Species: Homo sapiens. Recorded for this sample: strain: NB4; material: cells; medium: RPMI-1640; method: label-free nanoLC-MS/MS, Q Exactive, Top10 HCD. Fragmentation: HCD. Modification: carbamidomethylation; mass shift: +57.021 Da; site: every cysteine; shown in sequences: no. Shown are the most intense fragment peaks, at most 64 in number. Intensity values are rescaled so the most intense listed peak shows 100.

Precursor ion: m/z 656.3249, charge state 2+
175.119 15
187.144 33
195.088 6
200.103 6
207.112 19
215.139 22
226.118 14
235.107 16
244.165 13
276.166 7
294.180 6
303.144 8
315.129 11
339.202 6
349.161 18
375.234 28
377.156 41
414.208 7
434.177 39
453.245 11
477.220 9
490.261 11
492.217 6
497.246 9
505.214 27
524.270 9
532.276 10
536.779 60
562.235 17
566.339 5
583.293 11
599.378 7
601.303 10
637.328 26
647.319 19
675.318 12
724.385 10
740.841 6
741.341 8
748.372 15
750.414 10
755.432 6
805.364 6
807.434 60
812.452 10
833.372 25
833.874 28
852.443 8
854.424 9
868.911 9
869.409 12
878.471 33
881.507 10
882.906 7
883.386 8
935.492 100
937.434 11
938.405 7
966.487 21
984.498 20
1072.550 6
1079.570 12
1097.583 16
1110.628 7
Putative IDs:
1) [Gln->pyro-Glu]-QQHGAGLFDVTR	firm
Matched intensity: 52% | Cleavages seen: 10 of 11 | Taxon: Homo sapiens | Neutral mass: 1310.635 Da | Residues whose order the peaks leave open: Q1-Q2
Identified fragments: 175.12 y1; 276.17 y2; 375.23 y3; 490.26 y4; 637.33 y5; 750.41 y6; 807.43 y7; 878.47 y8; 935.49 y9; 1072.55 y10; 536.78 y10^2+; 377.16 b3; 434.18 b4; 505.21 b5; 562.24 b6; 675.32 b7; 805.36 b8-NH3; 349.16 a3; 477.22 a5; 647.32 precursor-H2O^2+; 195.09 internal HG